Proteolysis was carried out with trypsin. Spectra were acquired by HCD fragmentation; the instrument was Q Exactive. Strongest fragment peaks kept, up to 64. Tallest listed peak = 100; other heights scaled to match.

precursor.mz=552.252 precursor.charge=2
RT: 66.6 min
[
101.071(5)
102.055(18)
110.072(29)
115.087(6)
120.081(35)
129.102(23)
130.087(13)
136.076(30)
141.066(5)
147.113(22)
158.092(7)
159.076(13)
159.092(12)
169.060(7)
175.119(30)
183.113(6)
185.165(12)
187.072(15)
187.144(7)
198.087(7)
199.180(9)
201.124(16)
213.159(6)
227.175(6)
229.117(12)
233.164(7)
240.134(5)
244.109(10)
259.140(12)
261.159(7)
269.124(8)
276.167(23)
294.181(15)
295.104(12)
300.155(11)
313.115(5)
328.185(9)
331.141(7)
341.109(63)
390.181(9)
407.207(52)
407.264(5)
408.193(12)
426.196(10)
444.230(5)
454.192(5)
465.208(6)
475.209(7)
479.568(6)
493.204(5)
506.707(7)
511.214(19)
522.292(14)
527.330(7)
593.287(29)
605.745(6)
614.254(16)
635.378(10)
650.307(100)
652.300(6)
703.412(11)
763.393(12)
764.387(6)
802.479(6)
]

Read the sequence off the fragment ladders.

For precursor m/z 552.252 and charge 2+: neutral mass 1102.489 Da.

From the C-terminus, the y series, with water plus one proton (19.018) as its origin:
y1 175.119: +156.101 = R
y2 276.167: +101.048 = T
y3 407.207: +131.040 = M
y4 593.287: +186.080 = W
y5 650.307: +57.020 = G
y6 763.393: +113.086 = L/I
Remainder from the last y ion to MH+: 340.10 = a stretch that the mass alone does not identify

Take a proton (1.007) as the start and read the b series from the N-terminus:
b? 169.060: +168.053 = a stretch that the mass alone does not identify
b? 341.109: +172.049 = perhaps D + G (order unknown)
b? 454.192: +113.083 = L/I
b? 511.214: +57.022 = G

Partial sequence: [168.053 Da][172.049 Da]LGWMTR. Leu and Ile weigh the same, so both are written L.

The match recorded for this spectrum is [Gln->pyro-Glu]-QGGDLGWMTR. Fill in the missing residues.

168.053 = [Gln->pyro-Glu]-QG (calculated 168.053)
172.049 = GD (calculated 172.048)
Total: 1102.487 Da calculated, 1102.489 Da from the precursor.

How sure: 0.99
Interpreted peaks:
- 175.119: y1
- 276.167: y2
- 407.207: y3
- 593.287: y4
- 650.307: y5
- 763.393: y6
- 169.060: b2
- 341.109: b4
- 454.192: b5
- 511.214: b6
- 158.092: y1-NH3
- 259.140: y2-NH3
- 390.181: y3-NH3
- 493.204: b6-H2O
- 141.066: a2
- 198.087: a3
- 313.115: a4
- 426.196: a5
- 201.124: internal-DL-CO
- 229.117: internal-DL
- 244.109: internal-GW
- 101.071: immonium Q
- 159.092: immonium W